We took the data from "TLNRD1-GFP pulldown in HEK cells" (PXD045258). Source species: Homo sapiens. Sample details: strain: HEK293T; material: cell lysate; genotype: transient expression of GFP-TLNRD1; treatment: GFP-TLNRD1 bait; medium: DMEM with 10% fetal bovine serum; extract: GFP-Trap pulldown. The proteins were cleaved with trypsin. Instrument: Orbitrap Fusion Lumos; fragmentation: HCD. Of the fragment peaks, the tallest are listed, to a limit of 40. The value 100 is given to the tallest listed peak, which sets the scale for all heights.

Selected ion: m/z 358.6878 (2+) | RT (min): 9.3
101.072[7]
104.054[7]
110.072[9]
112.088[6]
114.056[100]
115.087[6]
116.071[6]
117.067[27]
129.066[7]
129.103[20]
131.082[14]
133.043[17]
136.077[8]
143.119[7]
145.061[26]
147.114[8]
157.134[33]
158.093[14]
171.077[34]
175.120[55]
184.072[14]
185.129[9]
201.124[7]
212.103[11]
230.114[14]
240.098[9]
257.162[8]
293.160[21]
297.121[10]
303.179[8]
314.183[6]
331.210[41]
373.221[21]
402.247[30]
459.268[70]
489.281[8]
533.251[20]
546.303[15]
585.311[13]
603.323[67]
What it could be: {"[+42.0106]-AGSGAGVR": "99%"}
Chemical formula: C28H49N11O11; Calculated monoisotopic mass: 715.3613 Da; Precursor error: -0.4 ppm; Protein match: DNA-dependent protein kinase catalytic subunit (PRKDC, P78527); Taxon: Homo sapiens; Observed mass: 715.361 Da; Order taken from the database: G6-V7
Marked peaks: int. GA-CO (101.072), immonium R-NH3 (112.088), b1 (114.056), int. GS-CO (117.067), int. GA (129.066), int. GS (145.061), y1-NH3 (158.093), b2 (171.077), y1 (175.120), a3 (230.114), b3-H2O (240.098), y2-NH3 (257.162), y7-H2O++ (293.160), b4-H2O (297.121), y3-NH3 (314.183), y3 (331.210), y4 (402.247), y5 (459.268), y6 (546.303), y7-H2O (585.311), y7 (603.323)